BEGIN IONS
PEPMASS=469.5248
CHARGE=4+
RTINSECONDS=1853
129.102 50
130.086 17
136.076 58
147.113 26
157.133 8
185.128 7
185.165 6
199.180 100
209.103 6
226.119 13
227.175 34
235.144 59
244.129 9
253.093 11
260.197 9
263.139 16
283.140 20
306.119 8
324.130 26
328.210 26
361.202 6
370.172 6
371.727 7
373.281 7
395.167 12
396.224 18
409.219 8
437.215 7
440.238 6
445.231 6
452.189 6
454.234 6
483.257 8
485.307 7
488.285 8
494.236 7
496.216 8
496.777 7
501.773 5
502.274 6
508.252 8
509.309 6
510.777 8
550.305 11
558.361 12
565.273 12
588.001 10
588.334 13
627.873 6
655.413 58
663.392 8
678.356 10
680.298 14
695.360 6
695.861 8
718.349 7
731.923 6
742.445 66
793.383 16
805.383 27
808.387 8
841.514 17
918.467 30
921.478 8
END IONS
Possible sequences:
  ILADHAGLDKVSPGQLIK - 0.99
PTMs: none | Elemental formula: C84H143N23O25 | Theoretical neutral mass: 1874.0625 Da | Error: +4.0 ppm | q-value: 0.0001 | Order not shown by the fragments: A3-D4, G14-Q15
Fragment matches:
* 199.180 = a(2)
* 742.445 = y(7)
* 655.413 = y(6)
* 129.102 = y(1)-H2O
* 227.175 = b(2)
* 328.210 = y(6)++
* 324.130 = ADH internal
* 147.113 = y(1)
* 283.140 = PGQ internal
* 396.224 = b(8)++
* 130.086 = y(1)-NH3
* 841.514 = y(8)
* 588.334 = y(17)+++ M+1
* 395.167 = ADHA internal
* 558.361 = y(5)
* 253.093 = DH internal
* 588.001 = y(17)+++
* 678.356 = b(7)
* 244.129 = DK internal
* 260.197 = y(2)
* 157.133 = LA-CO internal
* 488.285 = y(14)+++
* 663.392 = y(13)++
* 185.128 = LA internal
* 371.727 = y(7)++
* 373.281 = y(3)
* 437.215 = LADH internal
* 485.307 = y(9)++
* 509.309 = PGQLI internal
* 627.873 = y(12)++
* 209.103 = HA internal
* 731.923 = y(14)++
* 370.172 = SPGQ internal

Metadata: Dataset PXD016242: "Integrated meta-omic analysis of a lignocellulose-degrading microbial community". Digested with trypsin. MS/MS on Q Exactive, fragmentation by HCD.